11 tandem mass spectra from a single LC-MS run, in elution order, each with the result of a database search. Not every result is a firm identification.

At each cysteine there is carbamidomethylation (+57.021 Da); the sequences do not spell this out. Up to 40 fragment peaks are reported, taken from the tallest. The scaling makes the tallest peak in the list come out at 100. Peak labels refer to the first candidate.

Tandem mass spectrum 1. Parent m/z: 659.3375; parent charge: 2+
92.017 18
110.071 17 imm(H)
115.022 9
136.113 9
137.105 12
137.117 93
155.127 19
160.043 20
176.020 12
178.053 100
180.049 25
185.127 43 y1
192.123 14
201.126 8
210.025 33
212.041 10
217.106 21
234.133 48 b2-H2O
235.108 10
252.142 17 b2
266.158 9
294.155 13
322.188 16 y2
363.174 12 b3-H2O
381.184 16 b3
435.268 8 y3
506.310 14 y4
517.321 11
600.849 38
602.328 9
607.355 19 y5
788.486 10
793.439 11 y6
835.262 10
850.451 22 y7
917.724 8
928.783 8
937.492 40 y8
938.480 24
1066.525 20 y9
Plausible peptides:
  DK[+8.0142]ESGWTALHR[+10.0083] - 99%
Calculated monoisotopic mass: 1316.6592 Da
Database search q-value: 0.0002
Organism: Homo sapiens
Residues the ladder does not order: D1-K2

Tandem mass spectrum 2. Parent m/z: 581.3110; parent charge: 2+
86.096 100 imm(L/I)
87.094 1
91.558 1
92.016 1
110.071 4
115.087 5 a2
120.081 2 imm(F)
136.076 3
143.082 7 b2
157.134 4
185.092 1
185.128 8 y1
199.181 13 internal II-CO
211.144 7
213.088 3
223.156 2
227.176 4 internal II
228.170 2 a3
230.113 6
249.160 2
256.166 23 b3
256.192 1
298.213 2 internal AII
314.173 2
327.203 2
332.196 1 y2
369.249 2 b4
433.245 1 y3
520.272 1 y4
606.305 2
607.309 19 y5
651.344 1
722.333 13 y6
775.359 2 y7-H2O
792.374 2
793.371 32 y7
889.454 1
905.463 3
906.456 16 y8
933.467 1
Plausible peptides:
  AAIIADSSTFR[+10.0083] - 99%
Calculated monoisotopic mass: 1160.6065 Da
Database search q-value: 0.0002
Organism: Homo sapiens
Residues the ladder does not order: none

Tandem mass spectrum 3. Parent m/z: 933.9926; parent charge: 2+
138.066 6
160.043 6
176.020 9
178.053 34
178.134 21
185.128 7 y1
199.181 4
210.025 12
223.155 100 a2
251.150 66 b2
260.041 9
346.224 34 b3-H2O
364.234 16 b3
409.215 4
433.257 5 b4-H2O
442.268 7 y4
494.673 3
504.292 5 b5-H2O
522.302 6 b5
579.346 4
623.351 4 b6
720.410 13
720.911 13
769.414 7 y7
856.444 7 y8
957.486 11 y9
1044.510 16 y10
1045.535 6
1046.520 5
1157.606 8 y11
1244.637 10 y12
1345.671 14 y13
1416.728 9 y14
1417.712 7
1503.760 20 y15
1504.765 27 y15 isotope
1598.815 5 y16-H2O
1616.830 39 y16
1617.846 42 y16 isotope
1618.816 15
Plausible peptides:
  HIISATSLSTSPTELGSR[+10.0083] - 99%
Calculated monoisotopic mass: 1865.9722 Da
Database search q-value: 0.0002
Organism: Homo sapiens
Residues the ladder does not order: H1-I2, P12-E14, L15-S17

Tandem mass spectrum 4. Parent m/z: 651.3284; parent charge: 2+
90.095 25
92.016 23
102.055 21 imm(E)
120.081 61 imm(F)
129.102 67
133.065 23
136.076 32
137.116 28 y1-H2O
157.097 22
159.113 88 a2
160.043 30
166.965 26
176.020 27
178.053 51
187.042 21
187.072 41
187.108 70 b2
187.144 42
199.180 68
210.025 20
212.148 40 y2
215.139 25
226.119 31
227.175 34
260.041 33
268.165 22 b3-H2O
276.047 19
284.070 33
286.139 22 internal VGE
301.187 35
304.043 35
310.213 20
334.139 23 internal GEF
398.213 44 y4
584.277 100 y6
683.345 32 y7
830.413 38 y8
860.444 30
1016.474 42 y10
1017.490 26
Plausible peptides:
  VSVGEFVGEGEGK[+8.0142] - 99%
Calculated monoisotopic mass: 1300.6390 Da
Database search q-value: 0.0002
Organism: Homo sapiens
Residues the ladder does not order: V1-S2, G4-E5, G8-E9, G10-E11, G12-K13

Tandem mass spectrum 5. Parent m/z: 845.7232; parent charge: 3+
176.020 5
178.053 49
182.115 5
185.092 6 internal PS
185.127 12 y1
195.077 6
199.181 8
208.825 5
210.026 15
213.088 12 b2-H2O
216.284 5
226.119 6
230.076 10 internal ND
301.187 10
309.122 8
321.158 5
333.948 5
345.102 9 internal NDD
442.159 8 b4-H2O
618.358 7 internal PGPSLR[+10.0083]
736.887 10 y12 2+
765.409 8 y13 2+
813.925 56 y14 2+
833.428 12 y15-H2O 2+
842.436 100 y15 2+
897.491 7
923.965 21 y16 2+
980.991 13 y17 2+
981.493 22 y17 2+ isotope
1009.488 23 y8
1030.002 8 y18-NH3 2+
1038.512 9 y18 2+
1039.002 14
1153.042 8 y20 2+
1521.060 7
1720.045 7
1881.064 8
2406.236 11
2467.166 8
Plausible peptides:
  ETNDDNYGPGPSLR[+10.0083]PPNVACWR[+10.0083] - 90%
Calculated monoisotopic mass: 2534.1512 Da
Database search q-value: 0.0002
Organism: Homo sapiens
Residues the ladder does not order: E1-T2, N3-D4, P11-R14, P15-W21

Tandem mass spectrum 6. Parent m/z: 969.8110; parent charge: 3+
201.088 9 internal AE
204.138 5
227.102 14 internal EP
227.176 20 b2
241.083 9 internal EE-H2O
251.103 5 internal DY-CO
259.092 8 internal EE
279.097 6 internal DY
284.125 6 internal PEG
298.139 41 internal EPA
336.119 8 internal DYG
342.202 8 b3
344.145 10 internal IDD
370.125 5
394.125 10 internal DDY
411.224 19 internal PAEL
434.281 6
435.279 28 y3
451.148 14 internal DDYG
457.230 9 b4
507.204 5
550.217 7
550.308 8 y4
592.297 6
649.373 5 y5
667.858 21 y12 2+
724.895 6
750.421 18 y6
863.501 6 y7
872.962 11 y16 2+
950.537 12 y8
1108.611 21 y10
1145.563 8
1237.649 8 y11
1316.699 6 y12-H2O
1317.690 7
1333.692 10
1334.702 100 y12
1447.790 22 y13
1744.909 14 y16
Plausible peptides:
  LIDDYGVEEEPAELPEGTSLTVDNK[+8.0142]R[+10.0083] - 99%
Calculated monoisotopic mass: 2906.4152 Da
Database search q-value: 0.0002
Organism: Homo sapiens
Residues the ladder does not order: Y5-E10, P11-E13, G17-T18, N24-R26

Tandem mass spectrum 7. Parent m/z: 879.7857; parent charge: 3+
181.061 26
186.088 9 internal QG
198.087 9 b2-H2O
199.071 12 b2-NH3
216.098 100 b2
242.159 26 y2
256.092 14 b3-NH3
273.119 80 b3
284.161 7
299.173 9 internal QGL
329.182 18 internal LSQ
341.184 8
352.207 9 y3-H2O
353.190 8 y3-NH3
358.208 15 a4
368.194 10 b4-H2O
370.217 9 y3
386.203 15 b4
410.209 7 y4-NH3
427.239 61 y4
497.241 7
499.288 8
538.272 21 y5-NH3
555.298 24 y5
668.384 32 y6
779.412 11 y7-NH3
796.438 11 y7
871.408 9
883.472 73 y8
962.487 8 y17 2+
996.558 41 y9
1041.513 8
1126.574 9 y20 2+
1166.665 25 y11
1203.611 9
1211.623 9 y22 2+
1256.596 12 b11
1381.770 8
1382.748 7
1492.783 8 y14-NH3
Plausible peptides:
  SQGLSQLYHNQSQGLLSQLQGQSK[+8.0142] - 99%
Calculated monoisotopic mass: 2636.3398 Da
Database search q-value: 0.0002
Organism: Homo sapiens
Residues the ladder does not order: S1-Q2, S5-L7, Y8-Q11, S12-Q13, G14-L15, S23-K24

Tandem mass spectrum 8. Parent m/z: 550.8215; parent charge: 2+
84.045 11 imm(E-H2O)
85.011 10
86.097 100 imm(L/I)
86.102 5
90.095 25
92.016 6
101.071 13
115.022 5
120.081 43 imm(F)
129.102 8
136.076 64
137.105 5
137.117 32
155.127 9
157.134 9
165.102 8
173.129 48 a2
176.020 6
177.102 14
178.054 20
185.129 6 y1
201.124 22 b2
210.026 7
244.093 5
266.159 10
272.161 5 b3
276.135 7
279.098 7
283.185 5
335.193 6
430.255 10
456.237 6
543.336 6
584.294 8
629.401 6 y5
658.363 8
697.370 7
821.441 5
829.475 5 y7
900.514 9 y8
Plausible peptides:
  TVAAELAIFR[+10.0083] - 30%

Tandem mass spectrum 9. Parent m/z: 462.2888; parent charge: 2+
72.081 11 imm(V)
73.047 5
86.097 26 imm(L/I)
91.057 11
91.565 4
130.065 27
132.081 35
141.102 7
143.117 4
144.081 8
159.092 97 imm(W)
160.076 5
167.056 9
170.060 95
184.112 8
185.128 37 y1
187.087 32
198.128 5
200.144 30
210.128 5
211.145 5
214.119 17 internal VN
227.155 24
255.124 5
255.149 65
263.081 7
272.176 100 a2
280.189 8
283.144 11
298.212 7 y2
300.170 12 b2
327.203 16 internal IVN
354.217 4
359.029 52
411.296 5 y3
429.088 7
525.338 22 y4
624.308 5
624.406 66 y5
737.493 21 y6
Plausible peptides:
  WIVNLIR[+10.0083] - 99%
Calculated monoisotopic mass: 922.5628 Da
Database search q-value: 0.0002
Organism: Homo sapiens
Residues the ladder does not order: none

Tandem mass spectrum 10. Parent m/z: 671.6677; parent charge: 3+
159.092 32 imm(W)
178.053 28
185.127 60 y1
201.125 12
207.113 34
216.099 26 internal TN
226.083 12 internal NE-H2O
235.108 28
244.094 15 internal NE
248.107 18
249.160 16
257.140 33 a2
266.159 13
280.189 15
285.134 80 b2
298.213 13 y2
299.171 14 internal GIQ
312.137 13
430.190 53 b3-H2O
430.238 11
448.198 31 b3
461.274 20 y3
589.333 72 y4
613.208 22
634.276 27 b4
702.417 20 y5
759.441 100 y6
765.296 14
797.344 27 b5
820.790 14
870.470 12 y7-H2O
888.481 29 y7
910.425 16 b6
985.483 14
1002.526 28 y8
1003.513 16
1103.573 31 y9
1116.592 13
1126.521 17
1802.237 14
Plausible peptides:
  HFYWYLTNEGIQYLR[+10.0083] - 99%
Calculated monoisotopic mass: 2011.9820 Da
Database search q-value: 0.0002
Organism: Homo sapiens
Residues the ladder does not order: H1-F2

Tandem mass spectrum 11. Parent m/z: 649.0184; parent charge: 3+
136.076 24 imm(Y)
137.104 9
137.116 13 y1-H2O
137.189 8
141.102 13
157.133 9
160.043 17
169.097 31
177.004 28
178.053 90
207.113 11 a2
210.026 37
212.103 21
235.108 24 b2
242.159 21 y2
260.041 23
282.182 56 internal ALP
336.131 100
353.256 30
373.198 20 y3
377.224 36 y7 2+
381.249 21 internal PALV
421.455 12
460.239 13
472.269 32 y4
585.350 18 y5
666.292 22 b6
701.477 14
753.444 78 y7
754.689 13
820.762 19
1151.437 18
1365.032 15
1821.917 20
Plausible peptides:
  YAICSALAASALPALVMSK[+8.0142] - 90%
Calculated monoisotopic mass: 1944.0304 Da
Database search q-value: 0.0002
Organism: Homo sapiens
Residues the ladder does not order: Y1-A2, I3-A6, L7-L12, P13-A14, S18-K19

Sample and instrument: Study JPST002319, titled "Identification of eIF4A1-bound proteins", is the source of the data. The sample analysed here came from Homo sapiens. The study identifies proteins bound to the translation initiation factor eIF4A1 in HEK293 cells. Lysates from unlabelled naive cells and heavy-labelled cells expressing SBP-tagged eIF4A1 were subjected to streptavidin pulldown and pooled for a single SILAC LC-MS/MS analysis. Experimental condition: strain: HEK293; material: cells; extract: streptavidin pulldown; silac mix: light naive cells vs heavy SBP-tagged eIF4A1-expressing cells. Proteolysis was carried out with trypsin. MS/MS acquired on Q Exactive.